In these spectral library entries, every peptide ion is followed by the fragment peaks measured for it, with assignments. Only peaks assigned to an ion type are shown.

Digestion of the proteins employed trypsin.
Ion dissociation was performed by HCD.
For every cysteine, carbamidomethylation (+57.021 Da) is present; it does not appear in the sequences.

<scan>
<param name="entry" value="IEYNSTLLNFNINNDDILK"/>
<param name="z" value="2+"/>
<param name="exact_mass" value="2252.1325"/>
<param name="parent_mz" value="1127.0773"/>
<Mz>199.181 202.084 215.140 227.176 228.135 243.134 250.119 260.198 278.115 365.147 406.199 459.150 488.306 520.241 603.335 690.310 717.375 831.427 944.511 1041.527 1058.555 1205.615 1302.647 1319.658 1415.727 1432.745 1545.840 1646.889 1733.877</Mz>
<rel>15 13 33 24 17 68 14 29 29 19 20 16 14 13 21 28 25 53 27 13 72 55 16 100 16 74 39 21 12</rel>
<label>"int LL-CO" "int NS" "a(2)" "int LL" "int LN" "b(2)" "int YN-CO" "y(2)" "int YN" "int YNS" "b(3)" "int NNDD" "y(4)" "b(4)" "y(5)" "b(6)-H2O" "y(6)" "y(7)" "y(8)" "y(9)-NH3" "y(9)" "y(10)" "y(11)-NH3" "y(11)" "y(12)-NH3" "y(12)" "y(13)" "y(14)" "y(15)"</label>
</scan>
P(correct): 99%

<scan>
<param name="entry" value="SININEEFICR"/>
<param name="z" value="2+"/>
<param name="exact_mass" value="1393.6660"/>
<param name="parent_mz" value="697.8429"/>
<Mz>173.129 175.121 201.124 315.167 335.151 448.234 595.305 724.347 853.387 950.401 967.433 1080.515 1177.527 1194.559</Mz>
<rel>92 39 35 46 12 13 25 28 28 11 100 34 12 44</rel>
<label>"a(2)" "y(1)" "b(2)" "b(3)" "y(2)" "y(3)" "y(4)" "y(5)" "y(6)" "y(7)-NH3" "y(7)" "y(8)" "y(9)-NH3" "y(9)"</label>
</scan>
P(correct): 99%

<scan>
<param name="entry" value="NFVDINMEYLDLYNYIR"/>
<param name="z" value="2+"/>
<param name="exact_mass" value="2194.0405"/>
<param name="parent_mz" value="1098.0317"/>
<Mz>234.124 262.119 361.187 476.214 565.311 728.379 841.459 956.495 1069.586 1232.617 1361.673 1834.861 1835.860</Mz>
<rel>100 68 33 39 25 25 39 28 23 46 38 39 47</rel>
<label>"a(2)" "b(2)" "b(3)" "b(4)" "y(4)" "y(5)" "y(6)" "y(7)" "y(8)" "y(9)" "y(10)" "y(14)" "y(14) isotope"</label>
</scan>
P(correct): 99%

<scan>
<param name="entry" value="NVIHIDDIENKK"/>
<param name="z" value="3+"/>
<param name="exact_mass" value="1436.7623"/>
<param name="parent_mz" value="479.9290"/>
<Mz>186.124 214.119 389.252 518.294 556.293 861.432 974.524</Mz>
<rel>100 15 26 30 66 33 30</rel>
<label>"a(2)" "b(2)" "y(3)" "y(4)" "y(9) 2+" "y(7)" "y(8)"</label>
</scan>
P(correct): 99%